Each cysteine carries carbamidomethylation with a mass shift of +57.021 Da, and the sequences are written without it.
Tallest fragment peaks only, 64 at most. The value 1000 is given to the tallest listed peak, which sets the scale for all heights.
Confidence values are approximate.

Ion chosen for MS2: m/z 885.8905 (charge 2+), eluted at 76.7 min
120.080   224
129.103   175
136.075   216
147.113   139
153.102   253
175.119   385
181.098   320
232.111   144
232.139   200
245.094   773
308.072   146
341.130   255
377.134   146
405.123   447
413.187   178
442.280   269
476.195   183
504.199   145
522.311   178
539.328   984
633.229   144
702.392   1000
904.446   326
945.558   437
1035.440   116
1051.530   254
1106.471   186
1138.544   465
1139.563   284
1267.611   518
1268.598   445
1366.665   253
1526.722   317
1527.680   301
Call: PM(+15.99)CVESFSDYPPLGR, probability 75%; P(+15.99)MCVESFSDYPPLGR, probability 25%
The peaks do not settle the modification site.
Observed mass: 1769.766 Da
Ions assigned, taking the likeliest candidate:
- y6, 702.392
- y5, 539.328
- b2, 245.094
- y11, 1267.611
- y10, 1138.544
- b3, 405.123
- y1, 175.119
- y8, 904.446
- b2-CH4SO, 181.098
- y13, 1526.722
- y4, 442.280
- b3-CH4SO, 341.130
- y9, 1051.530
- y12, 1366.665
- immonium F, 120.080
- immonium Y, 136.075
- y2, 232.139
- a4, 476.195
- y5-NH3, 522.311
- a3, 377.134
- internal-M(+15.99)C, 308.072
- b4, 504.199
- b5, 633.229

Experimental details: Biological source: Rattus norvegicus. Conditions of this sample: material: neonatal cardiomyocyte and sympathetic neuron co-culture cells; treatment: co-culture with sympathetic stellate neurons. Protease used: trypsin. Instrument of acquisition: Q Exactive.